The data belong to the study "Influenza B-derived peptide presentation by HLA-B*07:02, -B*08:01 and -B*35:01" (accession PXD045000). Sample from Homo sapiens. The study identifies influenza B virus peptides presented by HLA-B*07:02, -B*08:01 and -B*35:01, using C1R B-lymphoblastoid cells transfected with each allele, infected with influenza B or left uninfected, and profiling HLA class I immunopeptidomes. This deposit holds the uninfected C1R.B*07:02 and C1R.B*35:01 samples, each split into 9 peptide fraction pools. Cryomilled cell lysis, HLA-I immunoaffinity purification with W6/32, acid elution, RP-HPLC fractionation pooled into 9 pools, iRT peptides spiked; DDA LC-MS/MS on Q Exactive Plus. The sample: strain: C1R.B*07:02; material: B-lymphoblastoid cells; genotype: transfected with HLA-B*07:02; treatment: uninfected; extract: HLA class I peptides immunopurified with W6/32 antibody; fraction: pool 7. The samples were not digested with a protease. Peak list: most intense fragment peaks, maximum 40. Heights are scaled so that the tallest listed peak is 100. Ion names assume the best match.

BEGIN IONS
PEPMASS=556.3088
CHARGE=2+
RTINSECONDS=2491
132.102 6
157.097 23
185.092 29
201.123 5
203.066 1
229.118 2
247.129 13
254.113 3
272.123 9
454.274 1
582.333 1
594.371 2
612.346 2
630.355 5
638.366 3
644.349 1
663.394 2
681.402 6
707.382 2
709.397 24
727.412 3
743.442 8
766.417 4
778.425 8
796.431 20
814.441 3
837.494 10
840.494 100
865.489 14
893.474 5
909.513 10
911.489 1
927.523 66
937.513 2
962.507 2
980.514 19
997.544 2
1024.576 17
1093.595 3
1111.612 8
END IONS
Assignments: y1 +I at 132.102, y2 +D at 247.129, y6 at 630.355, y7 +L at 743.442, y8 +P at 840.494, y9 +S at 927.523, y10 +P at 1024.576, b2 +SP at 185.092, b3 +S at 272.123, b6 +PLR at 638.366, b7 +A at 709.397, b8 +G at 766.417, b9 +V at 865.489, b10 +D at 980.514, y2-H2O at 229.118, y6-H2O at 612.346, y9-H2O at 909.513, b3-H2O at 254.113, b10-H2O at 962.507, a2 at 157.097, a7 at 681.402, a9 at 837.494, p at 1111.612, int(SPLR) at 454.274, int(PLRAGV) at 594.371
Matches:
#1 SPSPLRAGVDI (0.99)
Formula: C48H82N14O16 | Mass error: -0.2 ppm | Share of listed intensity explained: 86% | Taxon: Homo sapiens | Observed mass: 1110.603 Da